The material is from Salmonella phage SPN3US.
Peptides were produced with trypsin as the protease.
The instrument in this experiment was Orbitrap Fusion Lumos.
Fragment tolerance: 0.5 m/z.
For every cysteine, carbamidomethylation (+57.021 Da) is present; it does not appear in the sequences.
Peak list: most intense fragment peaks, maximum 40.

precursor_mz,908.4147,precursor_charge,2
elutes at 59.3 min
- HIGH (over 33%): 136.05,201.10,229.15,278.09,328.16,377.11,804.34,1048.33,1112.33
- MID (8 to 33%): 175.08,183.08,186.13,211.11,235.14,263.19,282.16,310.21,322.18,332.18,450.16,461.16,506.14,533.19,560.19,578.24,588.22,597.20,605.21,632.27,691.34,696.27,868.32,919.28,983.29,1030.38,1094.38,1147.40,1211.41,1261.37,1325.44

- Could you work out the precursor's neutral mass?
  1814.815 Da = 2 × (m/z − 1.00728).

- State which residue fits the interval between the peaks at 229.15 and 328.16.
  The interval measures 99.01 and matches valine (V), residue mass 99.07.

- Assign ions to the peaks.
  - 175.08: y1
- 322.18: y2
- 450.16: y3
- 597.20: y4
- 696.27: y5
- 868.32: y7
- 983.29: y8
- 1112.33: y9
- 1211.41: y10
- 1325.44: y11
- 229.15: b2
- 328.16: b3
- 605.21: b5
- 1094.38: y9-H2O
- 211.11: b2-H2O
- 310.21: b3-H2O
- 588.22: b5-NH3
- 201.10: a2
- 136.05: imm(Y)

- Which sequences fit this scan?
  {"EVVYNVEDGDVM[+15.9949]QFR": "99%"}